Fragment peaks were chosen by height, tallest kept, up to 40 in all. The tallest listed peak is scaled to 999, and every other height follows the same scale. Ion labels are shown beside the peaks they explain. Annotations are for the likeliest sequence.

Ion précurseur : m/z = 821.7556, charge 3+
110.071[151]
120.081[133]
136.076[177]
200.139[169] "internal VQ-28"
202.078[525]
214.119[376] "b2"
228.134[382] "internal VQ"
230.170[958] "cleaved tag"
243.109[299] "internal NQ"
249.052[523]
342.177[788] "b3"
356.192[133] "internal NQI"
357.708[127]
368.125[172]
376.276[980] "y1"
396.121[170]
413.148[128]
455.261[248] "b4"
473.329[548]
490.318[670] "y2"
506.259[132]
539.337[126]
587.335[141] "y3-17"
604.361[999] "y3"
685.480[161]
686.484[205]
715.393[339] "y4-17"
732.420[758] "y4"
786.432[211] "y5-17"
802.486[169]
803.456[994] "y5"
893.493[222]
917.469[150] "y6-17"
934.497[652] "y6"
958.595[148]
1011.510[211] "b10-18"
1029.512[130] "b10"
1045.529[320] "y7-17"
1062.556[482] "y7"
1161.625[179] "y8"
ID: VNQIGSLSETMAAVQMAQNNK[TMT6plex], 99%
Modified residues: a TMT 6/10/11-plex tag on K21
Mass error: -0.4 ppm
Explained intensity: 73%
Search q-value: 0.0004
Protein match: Enolase (eno, A0AAD0YXQ1)
Residues: 341-361
Neutral mass: 2462.245 Da

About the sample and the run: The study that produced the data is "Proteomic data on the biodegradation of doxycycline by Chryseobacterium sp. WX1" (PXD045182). The sample under study is from Chryseobacterium sp. P567. Conditions of this sample: strain: WX1; material: cells; time: 24 h; medium: doxycycline degradation medium. Proteins were subjected to digestion with trypsin. The peptide ions were fragmented by HCD; the mass spectrometer was Orbitrap Exploris 480.